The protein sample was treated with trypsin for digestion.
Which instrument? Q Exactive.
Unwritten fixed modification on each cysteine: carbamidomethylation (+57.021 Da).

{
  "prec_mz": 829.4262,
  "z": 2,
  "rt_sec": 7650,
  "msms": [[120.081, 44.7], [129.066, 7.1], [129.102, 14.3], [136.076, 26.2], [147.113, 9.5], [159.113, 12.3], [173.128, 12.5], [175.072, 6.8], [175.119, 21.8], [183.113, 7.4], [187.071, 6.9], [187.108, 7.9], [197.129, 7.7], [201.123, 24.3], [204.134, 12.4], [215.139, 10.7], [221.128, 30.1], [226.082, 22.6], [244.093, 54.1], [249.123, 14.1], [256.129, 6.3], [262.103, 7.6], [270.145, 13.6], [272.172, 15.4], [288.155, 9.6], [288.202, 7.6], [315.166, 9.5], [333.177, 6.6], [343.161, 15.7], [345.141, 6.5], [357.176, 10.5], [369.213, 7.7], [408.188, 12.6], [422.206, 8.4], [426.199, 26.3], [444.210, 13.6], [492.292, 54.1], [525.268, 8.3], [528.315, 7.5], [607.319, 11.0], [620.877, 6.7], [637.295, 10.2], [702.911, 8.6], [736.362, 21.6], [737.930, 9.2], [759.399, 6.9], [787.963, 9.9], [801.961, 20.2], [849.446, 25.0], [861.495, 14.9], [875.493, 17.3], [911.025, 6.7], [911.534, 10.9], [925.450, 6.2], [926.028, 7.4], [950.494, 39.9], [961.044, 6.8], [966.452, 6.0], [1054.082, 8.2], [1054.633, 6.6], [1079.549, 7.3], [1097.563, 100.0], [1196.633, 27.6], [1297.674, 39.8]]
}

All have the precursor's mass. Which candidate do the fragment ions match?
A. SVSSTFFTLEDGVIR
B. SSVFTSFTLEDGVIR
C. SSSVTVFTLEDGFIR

SSSVTVFTLEDGFIR, choice C.

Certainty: secure
Ions assigned: y1 +R (175.12); y2 +I (288.20); y4 +GF (492.29); y5 +D (607.32); y6 +E (736.36); y7 +L (849.45); y8 +T (950.49); y9 +F (1097.56); y10 +V (1196.63); y11 +T (1297.67); b2 +SS (175.07); b3 +S (262.10); y9-H2O (1079.55); b3-H2O (244.09); b4-H2O (343.16); b5-H2O (444.21); int. SV-CO (159.11); int. VT-CO (173.13); int. VT-H2O (183.11); int. SV (187.11); int. TL-H2O (197.13); int. VT (201.12); int. TL (215.14); int. FT-CO (221.13); int. FT (249.12); int. SVT-H2O (270.15); int. SVT (288.16); imm(F) (120.08)